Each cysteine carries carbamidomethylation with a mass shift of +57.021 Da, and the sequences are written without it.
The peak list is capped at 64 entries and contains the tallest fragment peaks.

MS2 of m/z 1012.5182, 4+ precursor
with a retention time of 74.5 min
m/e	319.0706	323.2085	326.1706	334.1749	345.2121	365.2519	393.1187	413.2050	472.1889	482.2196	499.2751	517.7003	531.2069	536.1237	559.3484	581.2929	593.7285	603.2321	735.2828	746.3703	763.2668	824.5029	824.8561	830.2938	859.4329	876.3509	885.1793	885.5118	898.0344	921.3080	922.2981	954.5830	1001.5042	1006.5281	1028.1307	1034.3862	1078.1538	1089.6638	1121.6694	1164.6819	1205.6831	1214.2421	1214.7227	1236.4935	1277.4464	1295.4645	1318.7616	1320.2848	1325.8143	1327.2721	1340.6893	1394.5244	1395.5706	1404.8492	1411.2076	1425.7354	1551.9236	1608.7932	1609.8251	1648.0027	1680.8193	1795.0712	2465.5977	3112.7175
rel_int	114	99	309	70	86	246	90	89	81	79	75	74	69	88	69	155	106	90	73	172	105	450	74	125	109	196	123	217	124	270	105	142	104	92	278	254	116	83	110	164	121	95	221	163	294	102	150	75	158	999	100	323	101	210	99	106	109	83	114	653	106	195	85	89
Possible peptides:
  (+43.01)-DCGCKPCICTVPEVSSVFIFPPKPKDVLTITLTPK - 0.30
Ions assigned: [(319.0706, "b2+"), (323.2085, "int PPK"), (326.1706, "int VPE"), (334.1749, "int SVF"), (345.2121, "y3+"), (413.2050, "int PEVS"), (517.7003, "b8++"), (531.2069, "int PCIC"), (536.1237, "b4+"), (559.3484, "y5+"), (824.5029, "y15++"), (885.1793, "y24+++"), (885.5118, "y24+++ isotope"), (898.0344, "y16++"), (921.3080, "b7+"), (954.5830, "y17++"), (1028.1307, "y18++"), (1034.3862, "b8+"), (1164.6819, "y21++"), (1205.6831, "y22-NH3++"), (1277.4464, "b10-H2O+"), (1295.4645, "b10+"), (1318.7616, "y24-NH3++"), (1325.8143, "y12+"), (1327.2721, "y24++"), (1394.5244, "b11+"), (1648.0027, "y15+"), (1795.0712, "y16+")]

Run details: The analysed material came from Arabidopsis thaliana. Experimental condition: strain: Col-0; material: seedlings; time: 2 weeks old. Digested with trypsin. Instrument: Q Exactive (fragmentation by HCD).